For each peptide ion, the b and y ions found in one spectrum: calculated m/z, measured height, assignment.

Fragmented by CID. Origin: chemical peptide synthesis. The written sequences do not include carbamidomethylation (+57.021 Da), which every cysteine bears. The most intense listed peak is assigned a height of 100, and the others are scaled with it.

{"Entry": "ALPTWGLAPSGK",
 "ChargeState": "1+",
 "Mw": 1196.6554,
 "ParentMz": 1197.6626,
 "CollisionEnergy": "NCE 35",
 "mz_values": [383.229, 388.219, 459.256, 572.340, 626.330, 629.362, 739.414, 810.451, 815.441, 907.504, 916.489, 994.536, 1013.541, 1051.557, 1126.625],
 "intensity_values": [3, 23, 20, 8, 21, 23, 9, 29, 18, 1, 3, 2, 100, 3, 2],
 "annotation": ["b4", "y4", "y5", "y6", "b6", "y7", "b7", "b8", "y8", "b9", "y9", "b10", "y10", "b11", "y11"]}

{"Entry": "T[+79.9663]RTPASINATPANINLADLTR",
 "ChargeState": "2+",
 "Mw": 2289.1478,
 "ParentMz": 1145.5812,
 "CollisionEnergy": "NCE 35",
 "mz_values": [338.122, 389.251, 439.170, 504.278, 536.223, 550.807, 575.315, 595.782, 599.333, 607.260, 631.300, 688.399, 694.292, 742.397, 798.939, 801.885, 802.442, 807.376, 893.946, 915.526, 921.419, 926.500, 951.459, 977.024, 992.456, 1008.002, 1029.569, 1058.525, 1093.504, 1100.606, 1190.557, 1197.659, 1261.594, 1298.706, 1369.743, 1375.637, 1483.786, 1488.721, 1596.870, 1602.764, 1683.902, 1715.848, 1754.940, 1786.885, 1851.992, 1901.912, 1953.040],
 "intensity_values": [1, 100, 2, 9, 1, 2, 4, 3, 1, 2, 2, 12, 1, 2, 3, 1, 11, 6, 13, 13, 5, 3, 3, 3, 9, 2, 10, 6, 14, 6, 3, 53, 6, 15, 12, 12, 12, 6, 7, 2, 4, 2, 2, 7, 13, 17, 11],
 "annotation": ["b2", "y3", "b3", "y4", "b4", "y10²⁺", "y5", "b11²⁺", "y11²⁺", "b5", "b12²⁺", "y6", "b6", "y14²⁺", "y15²⁺", "b15²⁺", "y7", "b7", "b17²⁺", "y8", "b8", "y18²⁺", "b18²⁺", "y19²⁺", "b9", "b19²⁺", "y9", "b20²⁺", "b10", "y10", "b11", "y11", "b12", "y12", "y13", "b13", "y14", "b14", "y15", "b15", "y16", "b16", "y17", "b17", "y18", "b18", "y19"]}

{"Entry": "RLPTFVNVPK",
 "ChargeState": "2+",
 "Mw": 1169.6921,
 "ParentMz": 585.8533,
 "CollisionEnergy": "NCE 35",
 "mz_values": [244.166, 270.192, 343.234, 357.719, 414.740, 457.277, 464.274, 468.293, 556.345, 615.361, 714.430, 828.473, 901.514, 927.541, 1014.598],
 "intensity_values": [41, 2, 3, 2, 4, 3, 6, 2, 2, 9, 9, 23, 5, 100, 3],
 "annotation": ["y2", "b2", "y3", "b6²⁺", "b7²⁺", "y4", "b8²⁺", "b4", "y5", "b5", "b6", "b7", "y8", "b8", "y9"]}

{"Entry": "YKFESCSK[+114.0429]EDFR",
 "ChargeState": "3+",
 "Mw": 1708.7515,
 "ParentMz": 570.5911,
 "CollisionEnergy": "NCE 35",
 "mz_values": [175.119, 292.166, 322.187, 404.701, 437.214, 439.234, 448.217, 528.232, 636.270, 637.280, 655.309, 694.793, 709.804, 768.327, 773.851, 808.395, 815.339, 895.427, 902.371, 1055.458, 1142.490],
 "intensity_values": [2, 13, 100, 4, 10, 5, 5, 5, 3, 5, 4, 59, 53, 3, 8, 6, 5, 7, 3, 1, 3],
 "annotation": ["y1", "b2", "y2", "y5²⁺", "y3", "b3", "y6²⁺", "y7²⁺", "y9²⁺", "b9²⁺", "b5", "b10²⁺", "y10²⁺", "b11²⁺", "y11²⁺", "y5", "b6", "y6", "b7", "y7", "y8"]}